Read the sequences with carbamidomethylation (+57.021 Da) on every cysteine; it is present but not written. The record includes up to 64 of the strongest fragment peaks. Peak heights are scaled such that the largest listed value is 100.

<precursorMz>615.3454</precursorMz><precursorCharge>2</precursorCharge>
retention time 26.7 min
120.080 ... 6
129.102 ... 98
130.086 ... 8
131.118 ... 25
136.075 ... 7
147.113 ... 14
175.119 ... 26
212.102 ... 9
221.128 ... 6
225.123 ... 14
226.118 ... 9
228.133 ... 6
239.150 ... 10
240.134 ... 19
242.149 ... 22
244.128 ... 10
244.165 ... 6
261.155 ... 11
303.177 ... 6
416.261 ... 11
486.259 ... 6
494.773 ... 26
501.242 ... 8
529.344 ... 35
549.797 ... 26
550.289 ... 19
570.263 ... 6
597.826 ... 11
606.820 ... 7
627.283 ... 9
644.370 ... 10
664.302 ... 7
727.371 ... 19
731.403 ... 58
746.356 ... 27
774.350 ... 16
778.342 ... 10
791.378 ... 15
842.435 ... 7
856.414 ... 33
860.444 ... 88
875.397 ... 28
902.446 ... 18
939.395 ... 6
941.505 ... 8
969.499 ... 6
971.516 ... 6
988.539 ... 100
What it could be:
- LQKESDILQR: 99%
Mods: none; Molecular formula: C52H92N16O18; Explained intensity: 49%; Taxon: Homo sapiens; Observed mass: 1228.676 Da; Order not fixed by the main ion series: L1-Q2
Assignments: 175.119 [y1]; 225.123 [b2-17]; 242.149 [b2]; 303.177 [y2]; 416.261 [y3]; 486.259 [y8-17^2]; 494.773 [y8^2]; 529.344 [y4]; 549.797 [y9-18^2]; 550.289 [y9-17^2]; 644.370 [y5]; 731.403 [y6]; 842.435 [y7-18]; 860.444 [y7]; 971.516 [y8-17]; 988.539 [y8]

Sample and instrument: The material is from Homo sapiens. Digestion was done with trypsin. Fragmentation by HCD.